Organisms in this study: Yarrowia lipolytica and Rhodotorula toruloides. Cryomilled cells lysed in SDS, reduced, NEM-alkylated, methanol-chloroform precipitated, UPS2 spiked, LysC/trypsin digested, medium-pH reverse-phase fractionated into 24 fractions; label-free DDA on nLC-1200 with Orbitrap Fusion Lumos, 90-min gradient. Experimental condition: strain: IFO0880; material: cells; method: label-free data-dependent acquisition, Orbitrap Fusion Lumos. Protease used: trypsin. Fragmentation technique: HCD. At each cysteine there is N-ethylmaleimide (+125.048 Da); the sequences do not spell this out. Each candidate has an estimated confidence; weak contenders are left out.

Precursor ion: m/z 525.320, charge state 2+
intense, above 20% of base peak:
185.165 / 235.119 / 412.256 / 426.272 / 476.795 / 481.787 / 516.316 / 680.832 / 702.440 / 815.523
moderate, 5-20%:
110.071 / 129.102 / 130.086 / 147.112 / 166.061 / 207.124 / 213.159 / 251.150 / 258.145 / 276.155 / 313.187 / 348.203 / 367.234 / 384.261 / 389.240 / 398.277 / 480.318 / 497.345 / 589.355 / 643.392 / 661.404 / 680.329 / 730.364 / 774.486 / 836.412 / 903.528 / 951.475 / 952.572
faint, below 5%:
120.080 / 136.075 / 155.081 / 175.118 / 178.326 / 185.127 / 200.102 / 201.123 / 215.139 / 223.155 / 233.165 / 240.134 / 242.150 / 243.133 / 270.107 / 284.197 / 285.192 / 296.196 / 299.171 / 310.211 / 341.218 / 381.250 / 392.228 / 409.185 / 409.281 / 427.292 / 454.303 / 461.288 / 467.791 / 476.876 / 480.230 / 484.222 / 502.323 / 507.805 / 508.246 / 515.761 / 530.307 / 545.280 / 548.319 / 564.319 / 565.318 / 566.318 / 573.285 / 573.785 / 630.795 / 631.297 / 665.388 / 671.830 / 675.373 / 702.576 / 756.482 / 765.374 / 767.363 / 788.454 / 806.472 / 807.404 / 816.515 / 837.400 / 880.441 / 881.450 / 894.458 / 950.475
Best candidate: PHLLSILEK [99%]
Modified residues: none
Chemical formula: C49H84N12O13
Theoretical neutral mass: 1048.6281 Da
Cleavages seen: 8 of 8
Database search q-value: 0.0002
Explained peaks:
  110.071 immonium H
  129.102 y1-H2O
  130.086 y1-NH3
  147.112 y1
  201.123 internal LS
  207.124 a2
  215.139 internal LE-CO
  223.155 internal HL-CO
  235.119 b2
  243.133 internal LE
  251.150 internal HL
  258.145 y2-H2O
  276.155 y2
  348.203 b3
  389.240 y3
  427.292 internal LLSI
  461.288 b4
  467.791 y8-H2O++
  476.795 y8++
  502.323 y4
  516.316 parent-H2O++
  530.307 b5-H2O
  548.319 b5
  589.355 y5
  643.392 b6-H2O
  661.404 b6
  702.440 y6
  756.482 b7-H2O
  774.486 b7
  815.523 y7
  903.528 b8